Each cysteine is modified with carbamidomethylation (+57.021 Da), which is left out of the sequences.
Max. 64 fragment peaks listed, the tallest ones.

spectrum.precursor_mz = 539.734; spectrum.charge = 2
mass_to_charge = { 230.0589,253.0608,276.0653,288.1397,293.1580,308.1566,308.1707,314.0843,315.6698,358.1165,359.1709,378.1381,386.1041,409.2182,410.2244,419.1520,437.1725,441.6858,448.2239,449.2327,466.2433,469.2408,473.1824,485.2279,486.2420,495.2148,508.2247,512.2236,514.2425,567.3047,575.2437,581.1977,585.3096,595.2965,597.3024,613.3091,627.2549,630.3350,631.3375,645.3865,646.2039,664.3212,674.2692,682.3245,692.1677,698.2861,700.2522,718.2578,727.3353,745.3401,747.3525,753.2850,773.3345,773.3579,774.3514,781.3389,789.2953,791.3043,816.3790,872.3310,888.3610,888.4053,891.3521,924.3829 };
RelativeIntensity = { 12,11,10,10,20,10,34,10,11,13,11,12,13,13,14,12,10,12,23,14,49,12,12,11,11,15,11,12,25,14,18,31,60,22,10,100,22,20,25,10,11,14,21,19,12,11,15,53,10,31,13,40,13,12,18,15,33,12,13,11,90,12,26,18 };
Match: VAHTGFCDTA
Probability: 0.95
Mods: only the fixed ones; Theoretical neutral mass: 1077.4549 Da; Backbone bonds with an ion: 7 of 9; Neutral mass: 1077.453 Da; Order not fixed by the main ion series: V1-H3
Peak annotations: 308.17: b3+; 409.22: b4+; 448.22: b5-H2O+; 466.24: b5+; 495.21: b9++; 585.31: a6+; 595.30: b6-H2O+; 613.31: b6+; 745.34: a7+; 753.29: y7-H2O+; 773.33: b7+; 888.36: b8+

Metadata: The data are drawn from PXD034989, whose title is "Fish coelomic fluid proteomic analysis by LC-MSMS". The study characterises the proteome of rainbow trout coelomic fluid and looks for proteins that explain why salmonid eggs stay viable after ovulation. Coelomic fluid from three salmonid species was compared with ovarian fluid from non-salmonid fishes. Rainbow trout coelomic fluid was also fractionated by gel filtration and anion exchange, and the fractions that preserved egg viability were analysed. Digestion of the proteins employed trypsin. The spectra were recorded on timsTOF Pro.